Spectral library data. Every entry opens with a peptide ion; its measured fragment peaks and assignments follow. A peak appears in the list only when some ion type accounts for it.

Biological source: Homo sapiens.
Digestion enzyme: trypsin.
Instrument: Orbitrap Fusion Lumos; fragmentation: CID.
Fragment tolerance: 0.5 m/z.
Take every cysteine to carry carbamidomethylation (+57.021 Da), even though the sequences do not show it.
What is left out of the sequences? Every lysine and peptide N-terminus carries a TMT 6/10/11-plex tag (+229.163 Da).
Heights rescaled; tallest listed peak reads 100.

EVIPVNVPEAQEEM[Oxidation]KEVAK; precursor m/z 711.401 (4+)
1038.55 / 5 = y14(2+), 980.65 / 30 = b7, 932.19 / 100 = y12(2+), 881.55 / 15 = b6, 675.56 / 7 = y4, 658.49 / 8 = y4-NH3,
650.49 / 5 = b4-H2O, 621.94 / 59 = y12(3+), 571.39 / 11 = b3, 547.57 / 4 = y3 isotope, 546.40 / 16 = y3, 490.88 / 27 = b7(2+),
448.22 / 4 = y2 isotope, 447.31 / 29 = y2, 441.24 / 10 = b6(2+) or b2-NH3, 376.30 / 16 = y1
Est. probability: 0.99

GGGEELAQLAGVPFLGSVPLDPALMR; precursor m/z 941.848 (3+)
1513.79 / 13 = y14 isotope, 1512.81 / 12 = y14, 1494.79 / 2 = y14-H2O, 1312.69 / 46 = b12 isotope, 1311.72 / 67 = b12, 1213.61 / 2 = b11 isotope,
1212.63 / 2 = b11, 1155.60 / 21 = y11 or b10, 1099.59 / 4 = y10 isotope, 1098.58 / 5 = y10, 1085.57 / 2 = b9 isotope, 1084.54 / 4 = b9,
1012.58 / 3 = y9 isotope, 1011.56 / 6 = y9, 972.49 / 3 = b8 isotope, 971.48 / 7 = b8, 956.71 / 18 = b18(2+), 947.69 / 10 = b18-H2O(2+),
913.49 / 49 = y8 isotope, 912.53 / 100 = y8, 863.69 / 3 = b16(2+), 843.42 / 3 = b7, 835.19 / 10 = y16(2+) or b15(2+), 772.37 / 3 = b6,
757.15 / 20 = y14(2+), 702.36 / 2 = y6, 659.27 / 3 = b5, 656.60 / 33 = b12(2+), 607.08 / 28 = b11(2+), 588.32 / 3 = y5 isotope,
587.32 / 11 = y5, 578.43 / 14 = y11(2+) or b10(2+), 542.90 / 14 = b9(2+)
Est. probability: 0.99

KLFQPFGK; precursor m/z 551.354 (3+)
975.72 / 11 = b4, 700.47 / 8 = b2, 678.43 / 13 = y4 isotope, 677.36 / 72 = y4, 610.33 / 11 = b6(2+), 580.47 / 10 = y3,
545.58 / 29 = precursor-H2O(3+), 533.26 / 18 = y7(2+), 488.44 / 100 = b4(2+), 433.42 / 11 = y2, 424.27 / 34 = b3(2+), 376.27 / 10 = y1,
339.30 / 6 = y4(2+)
Est. probability: 0.99